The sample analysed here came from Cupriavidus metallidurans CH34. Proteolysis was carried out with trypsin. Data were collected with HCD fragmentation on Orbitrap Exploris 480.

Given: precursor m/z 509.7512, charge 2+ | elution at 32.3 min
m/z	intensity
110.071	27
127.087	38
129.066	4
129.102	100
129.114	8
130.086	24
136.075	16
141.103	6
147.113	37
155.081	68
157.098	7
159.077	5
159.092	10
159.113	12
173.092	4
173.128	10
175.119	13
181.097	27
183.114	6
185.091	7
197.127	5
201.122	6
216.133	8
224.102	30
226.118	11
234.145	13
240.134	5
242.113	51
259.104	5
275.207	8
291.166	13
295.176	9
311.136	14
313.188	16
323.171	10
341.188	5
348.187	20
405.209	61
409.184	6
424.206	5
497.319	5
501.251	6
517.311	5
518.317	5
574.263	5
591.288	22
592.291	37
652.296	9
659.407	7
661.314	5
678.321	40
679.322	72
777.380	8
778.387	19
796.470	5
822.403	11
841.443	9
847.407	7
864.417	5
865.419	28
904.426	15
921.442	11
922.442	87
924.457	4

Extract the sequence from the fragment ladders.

The precursor ion (m/z 509.7512, charge 2+) has a neutral mass of 1017.488 Da.

y ions, from the C-terminus, starting at water plus a proton (19.018):
y1 147.113: +128.095 = K
y2 234.145: +87.032 = S
y3 291.166: +57.021 = G
y4 348.187: +57.021 = G
y5 405.209: +57.022 = G
y6 591.288: +186.079 = W
y7 678.321: +87.033 = S
y 864.417: +186.096 = a gap that could be W, or S + V
y 921.442: +57.025 = G
Step from the last y ion to MH+: 97.05 = P

b ladder from the N-terminus, baseline proton = 1.007:
b2 155.081: +154.074 = a gap that could be G + P
b3 242.113: +87.032 = S

The complement of y 678.321 lies 99.07 from b 242.113: V

The peptide in the match is PGSVSWGGGSK, at 1017.488 Da by calculation.

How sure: secure, 99%
Explained peaks: 147.113: y1 | 234.145: y2 | 291.166: y3 | 348.187: y4 | 405.209: y5 | 591.288: y6 | 678.321: y7 | 864.417: y9 | 921.442: y10 | 155.081: b2 | 242.113: b3 | 129.102: y1-H2O | 130.086: y1-NH3 | 216.133: y2-H2O | 574.263: y6-NH3 | 224.102: b3-H2O | 323.171: b4-H2O | 127.087: a2 | 259.104: internal GGGS | 159.092: imm(W)